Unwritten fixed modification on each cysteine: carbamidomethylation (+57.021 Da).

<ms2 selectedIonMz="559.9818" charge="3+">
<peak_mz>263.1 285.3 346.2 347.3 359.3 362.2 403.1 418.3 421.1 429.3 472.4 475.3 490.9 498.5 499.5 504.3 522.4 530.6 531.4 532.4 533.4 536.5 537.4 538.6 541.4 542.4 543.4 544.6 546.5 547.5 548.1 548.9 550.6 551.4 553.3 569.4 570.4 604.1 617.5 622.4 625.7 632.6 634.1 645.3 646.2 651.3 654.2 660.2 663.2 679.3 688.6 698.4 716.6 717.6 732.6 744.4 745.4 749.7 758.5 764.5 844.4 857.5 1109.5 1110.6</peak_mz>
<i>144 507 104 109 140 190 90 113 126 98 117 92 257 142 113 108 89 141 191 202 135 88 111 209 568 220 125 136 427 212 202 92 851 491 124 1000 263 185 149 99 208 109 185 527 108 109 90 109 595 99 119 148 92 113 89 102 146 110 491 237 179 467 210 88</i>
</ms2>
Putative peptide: LPGHVLFSEEPLIAR - secure
PTMs: none
Calculated monoisotopic mass: 1676.9250 Da
Precursor error: -0.8 ppm
Intensity explained: 31%
Backbone bonds with an ion: 7 of 14
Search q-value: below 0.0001
Precursor neutral mass: 1676.924 Da
Order not shown by the fragments: L1-V5, S8-E9, I13-R15
Annotated peaks: 285.3 = y5++, 359.3 = y3, 472.4 = y4, 490.9 = b9++, 504.3 = b5, 522.4 = y14+++ or y9-H2O++, 531.4 = y9++, 546.5 = b10-H2O++, 569.4 = y5, 570.4 = y5 13C, 604.1 = b11++, 617.5 = b6, 698.4 = y6, 764.5 = b7, 1109.5 = b10, 1110.6 = b10 13C

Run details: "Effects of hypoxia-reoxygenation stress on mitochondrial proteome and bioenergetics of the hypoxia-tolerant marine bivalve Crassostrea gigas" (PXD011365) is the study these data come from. Species sampled: Magallana gigas. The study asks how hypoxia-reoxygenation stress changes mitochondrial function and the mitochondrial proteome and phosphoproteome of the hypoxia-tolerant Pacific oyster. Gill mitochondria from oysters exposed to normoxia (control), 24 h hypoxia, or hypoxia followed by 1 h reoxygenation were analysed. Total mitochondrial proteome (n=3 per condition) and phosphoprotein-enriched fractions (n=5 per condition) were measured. The sample: material: gill mitochondria; extract: phosphoprotein-enriched mitochondrial proteins. The digestion used trypsin. Fragment m/z values are accurate only to about 0.5.